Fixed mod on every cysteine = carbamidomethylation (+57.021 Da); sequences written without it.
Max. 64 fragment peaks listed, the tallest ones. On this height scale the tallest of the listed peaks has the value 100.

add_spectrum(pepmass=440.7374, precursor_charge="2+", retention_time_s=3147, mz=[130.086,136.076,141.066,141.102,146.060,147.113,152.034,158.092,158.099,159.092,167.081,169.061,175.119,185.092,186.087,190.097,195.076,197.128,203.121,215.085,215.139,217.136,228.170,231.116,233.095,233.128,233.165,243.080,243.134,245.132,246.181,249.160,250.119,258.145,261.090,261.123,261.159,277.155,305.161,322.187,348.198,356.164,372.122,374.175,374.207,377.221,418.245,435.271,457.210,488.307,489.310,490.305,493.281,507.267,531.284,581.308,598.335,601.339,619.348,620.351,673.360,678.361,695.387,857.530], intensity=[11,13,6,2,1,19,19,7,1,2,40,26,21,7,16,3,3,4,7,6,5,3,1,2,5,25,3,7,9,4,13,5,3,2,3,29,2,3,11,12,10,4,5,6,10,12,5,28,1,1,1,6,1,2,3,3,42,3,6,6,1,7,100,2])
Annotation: y1 +R (175.119), y2 +F (322.187), y3 +I (435.271), y4 +Y (598.335), y5 +P (695.387), y5(2+) (348.198), b2 +GQ (186.087), y2-17 (305.161), y3-17 (418.245), y4-17 (581.308), y5-17 (678.361), b2-17 (169.061), a2 (158.092), PY-28 internal (233.128), IF-28 internal (233.165), YI-28 internal (249.160), PY internal (261.123), IF internal (261.159), YI internal (277.155), PYI internal (374.207), imm Y (136.076)
Rank 1: GQPYIFR
Estimated probability: 0.99
PTMs: none
Molecular formula: C42H61N11O10
Intensity explained: 61%
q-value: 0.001
From protein: peptidylprolyl isomerase (KK1_012281, A0A151TG42)
Residues: 154-160
Organism: Cajanus cajan
Precursor neutral mass: 879.460 Da

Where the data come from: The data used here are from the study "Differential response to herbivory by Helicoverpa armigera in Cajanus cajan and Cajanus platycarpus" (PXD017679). Species of origin: Cajanus cajan. Recorded for this sample: material: leaf. Digestion was done with trypsin. Tandem mass spectra were obtained on Q Exactive HF.